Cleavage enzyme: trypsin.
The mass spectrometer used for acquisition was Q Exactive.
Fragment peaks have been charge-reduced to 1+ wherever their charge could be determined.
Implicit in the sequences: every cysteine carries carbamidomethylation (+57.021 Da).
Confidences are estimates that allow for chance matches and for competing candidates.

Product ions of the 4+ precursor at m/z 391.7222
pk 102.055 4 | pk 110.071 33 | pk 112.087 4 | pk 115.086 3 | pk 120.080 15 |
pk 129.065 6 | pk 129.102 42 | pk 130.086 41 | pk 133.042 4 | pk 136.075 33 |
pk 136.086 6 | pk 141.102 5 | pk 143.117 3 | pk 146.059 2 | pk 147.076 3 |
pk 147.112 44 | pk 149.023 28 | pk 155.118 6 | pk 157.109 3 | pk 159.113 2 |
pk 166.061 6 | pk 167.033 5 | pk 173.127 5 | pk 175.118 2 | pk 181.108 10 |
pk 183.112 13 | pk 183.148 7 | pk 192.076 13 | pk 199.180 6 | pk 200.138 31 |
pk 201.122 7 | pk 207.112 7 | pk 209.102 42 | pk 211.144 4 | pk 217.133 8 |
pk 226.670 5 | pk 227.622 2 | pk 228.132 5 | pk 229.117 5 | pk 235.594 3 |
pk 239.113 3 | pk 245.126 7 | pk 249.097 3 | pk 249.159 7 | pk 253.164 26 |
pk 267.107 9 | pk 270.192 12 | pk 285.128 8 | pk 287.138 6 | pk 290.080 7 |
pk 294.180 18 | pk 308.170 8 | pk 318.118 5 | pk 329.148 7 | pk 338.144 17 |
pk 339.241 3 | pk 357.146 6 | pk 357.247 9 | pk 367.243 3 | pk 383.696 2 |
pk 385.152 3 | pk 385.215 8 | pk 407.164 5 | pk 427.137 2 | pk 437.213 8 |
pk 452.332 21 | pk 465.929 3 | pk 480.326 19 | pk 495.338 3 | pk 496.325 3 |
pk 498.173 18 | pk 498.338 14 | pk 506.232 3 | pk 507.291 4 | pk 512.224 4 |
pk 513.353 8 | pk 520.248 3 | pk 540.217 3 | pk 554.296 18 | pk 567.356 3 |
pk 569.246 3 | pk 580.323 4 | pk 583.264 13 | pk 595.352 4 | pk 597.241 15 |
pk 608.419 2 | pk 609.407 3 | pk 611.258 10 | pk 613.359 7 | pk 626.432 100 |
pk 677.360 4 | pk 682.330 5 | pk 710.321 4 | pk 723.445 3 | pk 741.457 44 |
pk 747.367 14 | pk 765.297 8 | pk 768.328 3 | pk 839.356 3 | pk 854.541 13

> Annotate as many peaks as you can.
147.112 y1 +K; 357.247 y3 +PL; 513.353 y4 +R; 626.432 y5 +I; 741.457 y6 +D; 854.541 y7 +I; 308.170 b3 +VAH; 437.213 b4 +E; 597.241 b5 +C; 710.321 b6 +I; 129.102 y1-H2O; 130.086 y1-NH3; 495.338 y4-H2O; 496.325 y4-NH3; 609.407 y5-NH3; 723.445 y6-H2O; 143.117 a2; 569.246 a5; 682.330 a6; 338.144 AHE internal; 367.243 IRP internal; 385.215 DIR internal; 427.137 HEC internal; 480.326 IRPL internal; 498.173 AHEC internal; 540.217 HECI internal; 102.055 imm E; 110.071 imm H; 112.087 imm R-NH3; 133.042 imm C(cam)

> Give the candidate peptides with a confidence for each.
VAHECIIDIRPLK
How sure: 99%

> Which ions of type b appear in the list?
b3, b4, b5 and b6.